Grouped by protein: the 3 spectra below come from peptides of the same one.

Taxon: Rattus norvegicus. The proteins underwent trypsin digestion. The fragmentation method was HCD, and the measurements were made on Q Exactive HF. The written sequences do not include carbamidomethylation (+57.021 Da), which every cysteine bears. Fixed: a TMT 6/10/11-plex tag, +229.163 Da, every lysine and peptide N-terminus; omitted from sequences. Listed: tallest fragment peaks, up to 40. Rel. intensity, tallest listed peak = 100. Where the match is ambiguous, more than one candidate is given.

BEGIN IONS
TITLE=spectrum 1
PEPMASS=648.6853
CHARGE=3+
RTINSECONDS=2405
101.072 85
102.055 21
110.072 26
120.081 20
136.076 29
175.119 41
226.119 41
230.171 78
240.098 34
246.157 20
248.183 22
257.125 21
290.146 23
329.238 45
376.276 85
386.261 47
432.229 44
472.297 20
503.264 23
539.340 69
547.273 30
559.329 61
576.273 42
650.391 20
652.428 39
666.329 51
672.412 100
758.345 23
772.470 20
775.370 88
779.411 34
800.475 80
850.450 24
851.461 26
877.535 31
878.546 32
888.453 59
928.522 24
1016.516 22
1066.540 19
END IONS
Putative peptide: LESLQQQLQASNEAR
How sure: high, 99%
Peaks accounted for: 672.412 -> b4; 775.370 -> y7; 101.072 -> Imm-Q; 800.475 -> b5; 230.171 -> tag ion; 559.329 -> b3; 888.453 -> y8; 576.273 -> y5; 175.119 -> y1; 928.522 -> b6; 758.345 -> y7-NH3; 1016.516 -> y9; 102.055 -> Imm-E; 472.297 -> b2; 246.157 -> y2

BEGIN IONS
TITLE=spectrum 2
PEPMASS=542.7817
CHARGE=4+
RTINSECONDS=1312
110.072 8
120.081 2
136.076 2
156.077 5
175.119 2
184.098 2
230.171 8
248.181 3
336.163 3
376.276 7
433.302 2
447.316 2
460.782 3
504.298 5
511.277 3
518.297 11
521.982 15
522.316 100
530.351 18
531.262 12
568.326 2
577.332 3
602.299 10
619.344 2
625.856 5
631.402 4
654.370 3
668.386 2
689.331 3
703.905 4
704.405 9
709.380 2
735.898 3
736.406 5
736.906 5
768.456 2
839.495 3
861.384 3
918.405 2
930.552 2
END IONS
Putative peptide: GEDASGDGPGSQLHTPGK
How sure: high, 99%
Peaks accounted for: 530.351 -> y3; 531.262 -> b3; 602.299 -> b4; 230.171 -> tag ion; 110.072 -> Imm-H; 376.276 -> y1; 625.856 -> y10^2+; 631.402 -> y4; 577.332 -> y9^2+; 861.384 -> b7; 689.331 -> b5; 654.370 -> y11^2+; 768.456 -> y5; 568.326 -> y9-H2O^2+; 433.302 -> y2; 918.405 -> b8

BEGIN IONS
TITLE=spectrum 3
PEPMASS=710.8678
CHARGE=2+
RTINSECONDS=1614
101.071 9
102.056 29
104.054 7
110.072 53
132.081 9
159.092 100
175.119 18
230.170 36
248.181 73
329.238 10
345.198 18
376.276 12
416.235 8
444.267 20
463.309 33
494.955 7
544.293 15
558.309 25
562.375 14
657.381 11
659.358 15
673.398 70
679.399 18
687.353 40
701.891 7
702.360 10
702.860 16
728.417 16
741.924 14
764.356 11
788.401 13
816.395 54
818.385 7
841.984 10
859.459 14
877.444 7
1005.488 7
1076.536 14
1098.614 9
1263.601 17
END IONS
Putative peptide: DAQIAMMQQR
How sure: high, 99%
Peaks accounted for: 230.170 -> tag ion; 345.198 -> b1; 175.119 -> y1; 728.417 -> b5; 702.860 -> p-NH3^2+ 13C; 544.293 -> b3; 1076.536 -> y9; 859.459 -> b6; 657.381 -> b4; 764.356 -> y6; 702.360 -> p-NH3^2+; 101.071 -> Imm-Q; 416.235 -> b2; 877.444 -> y7; 104.054 -> Imm-M

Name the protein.
Nuclear mitotic apparatus protein 1 (Numa1, F1LW91).